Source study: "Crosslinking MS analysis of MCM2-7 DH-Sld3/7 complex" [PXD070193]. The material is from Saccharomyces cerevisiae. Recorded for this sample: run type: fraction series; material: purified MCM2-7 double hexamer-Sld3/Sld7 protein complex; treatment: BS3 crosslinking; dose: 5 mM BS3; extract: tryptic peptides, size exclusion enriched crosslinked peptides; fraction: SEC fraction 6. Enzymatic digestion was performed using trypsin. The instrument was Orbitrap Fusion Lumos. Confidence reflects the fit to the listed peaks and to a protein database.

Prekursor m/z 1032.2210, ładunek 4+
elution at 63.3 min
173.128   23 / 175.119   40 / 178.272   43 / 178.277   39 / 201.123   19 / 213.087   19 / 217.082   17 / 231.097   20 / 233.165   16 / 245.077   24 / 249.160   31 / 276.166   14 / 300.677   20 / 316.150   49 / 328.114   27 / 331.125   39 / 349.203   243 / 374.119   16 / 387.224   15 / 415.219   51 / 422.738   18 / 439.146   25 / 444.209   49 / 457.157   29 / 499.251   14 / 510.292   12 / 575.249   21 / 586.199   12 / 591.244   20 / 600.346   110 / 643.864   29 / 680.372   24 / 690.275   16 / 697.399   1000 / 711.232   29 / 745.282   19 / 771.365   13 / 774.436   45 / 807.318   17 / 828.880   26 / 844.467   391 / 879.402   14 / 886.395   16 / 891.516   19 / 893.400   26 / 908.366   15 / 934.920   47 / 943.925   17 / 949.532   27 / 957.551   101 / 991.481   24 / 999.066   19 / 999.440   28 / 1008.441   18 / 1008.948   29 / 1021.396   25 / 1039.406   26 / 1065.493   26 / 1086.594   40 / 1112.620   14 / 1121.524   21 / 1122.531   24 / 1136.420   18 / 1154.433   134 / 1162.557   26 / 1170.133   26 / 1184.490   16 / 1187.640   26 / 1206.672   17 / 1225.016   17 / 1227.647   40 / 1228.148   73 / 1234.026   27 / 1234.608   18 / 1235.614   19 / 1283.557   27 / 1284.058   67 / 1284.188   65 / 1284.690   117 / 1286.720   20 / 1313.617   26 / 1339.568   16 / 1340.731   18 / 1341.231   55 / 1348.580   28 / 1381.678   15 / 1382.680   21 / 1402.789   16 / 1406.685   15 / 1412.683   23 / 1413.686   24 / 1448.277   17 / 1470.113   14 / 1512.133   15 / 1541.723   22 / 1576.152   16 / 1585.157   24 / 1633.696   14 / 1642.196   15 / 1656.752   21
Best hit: SENLM(+15.99)DTTMDPPSSM(+15.99)NDALREVVEDETELFPPNLTR, probability 0.85; alternatively SENLMDTTM(+15.99)DPPSSM(+15.99)NDALREVVEDETELFPPNLTR, probability 0.10
Formula: C171H273N45O67S3
Calculated mass: 4124.8501 Da
Error: +1.2 ppm
Backbone bonds with an ion: 19 of 35
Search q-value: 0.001
Species: Saccharomyces cerevisiae
Order not shown by the fragments: S1-E2, D6-T7, P11-E21, E24-E26, P32-L34
Labelled peaks, taking the likeliest candidate: 175.119 [y1+], 276.166 [y2+], 600.346 [y5+], 300.677 [y5++], 697.399 [y6+], 349.203 [y6++], 844.467 [y7+], 422.738 [y7++], 957.551 [y8+], 1086.594 [y9+], 1187.640 [y10+], 991.481 [y26+++], 217.082 [b2+], 331.125 [b3+], 444.209 [b4+], 591.244 [b5+], 807.318 [b7+], 908.366 [b8+], 1039.406 [b9+], 1154.433 [b10+], 1184.490 [b21++], 1234.026 [b22++], 1283.557 [b23++], 1470.113 [b26++], 1585.157 [b28++], 680.372 [y6-NH3+], 1021.396 [b9-H2O+], 1136.420 [b10-H2O+], 1225.016 [b22-H2O++], 1339.568 [b24-NH3++], 1512.133 [b27-NH3++], 1576.152 [b28-H2O++], 213.087 [internal-DP], 231.097 [internal-ET], 245.077 [internal-ED], 374.119 [internal-EDE], 1284.058 [b23++ M+1]